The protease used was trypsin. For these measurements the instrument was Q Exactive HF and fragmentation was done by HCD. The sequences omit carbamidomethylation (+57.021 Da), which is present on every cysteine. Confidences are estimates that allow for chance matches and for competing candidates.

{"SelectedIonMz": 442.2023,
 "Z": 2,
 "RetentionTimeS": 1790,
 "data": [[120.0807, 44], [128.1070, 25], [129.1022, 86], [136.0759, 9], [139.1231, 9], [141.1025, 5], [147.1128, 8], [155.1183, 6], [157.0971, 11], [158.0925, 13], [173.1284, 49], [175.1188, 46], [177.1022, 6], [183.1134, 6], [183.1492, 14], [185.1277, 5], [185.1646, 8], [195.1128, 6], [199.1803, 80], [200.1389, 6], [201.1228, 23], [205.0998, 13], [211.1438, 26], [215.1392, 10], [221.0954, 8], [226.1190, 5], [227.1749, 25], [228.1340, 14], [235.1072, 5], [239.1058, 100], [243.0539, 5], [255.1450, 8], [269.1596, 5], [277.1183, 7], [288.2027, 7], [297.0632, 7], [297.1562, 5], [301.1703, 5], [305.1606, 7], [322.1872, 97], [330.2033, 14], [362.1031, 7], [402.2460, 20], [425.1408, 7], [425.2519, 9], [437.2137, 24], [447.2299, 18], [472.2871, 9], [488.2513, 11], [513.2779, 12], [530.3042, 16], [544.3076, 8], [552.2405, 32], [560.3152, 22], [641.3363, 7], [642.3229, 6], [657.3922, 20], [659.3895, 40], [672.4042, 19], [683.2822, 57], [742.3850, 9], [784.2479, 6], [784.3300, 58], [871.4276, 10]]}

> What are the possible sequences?
* VTMDDFR, probability 0.99

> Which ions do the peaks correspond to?
y1 175.1188; y2 322.1872; y3 437.2137; y4 552.2405; y5 683.2822; y6 784.3300; b2 201.1228; y1-NH3 158.0925; y2-NH3 305.1606; b2-H2O 183.1134; a2 173.1284; internal MDD 362.1031; imm(F) 120.0807

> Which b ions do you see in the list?
b2.

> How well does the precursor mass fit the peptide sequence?
The theoretical m/z is 442.2026, which gives an error of -0.6 ppm.

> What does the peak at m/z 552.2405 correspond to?
m/z 552.2405 is labelled y4, which refers to the last 4 residues (DDFR), charge 1+.

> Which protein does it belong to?
Transitional endoplasmic reticulum ATPase (VCP, P55072), residues 447 to 453.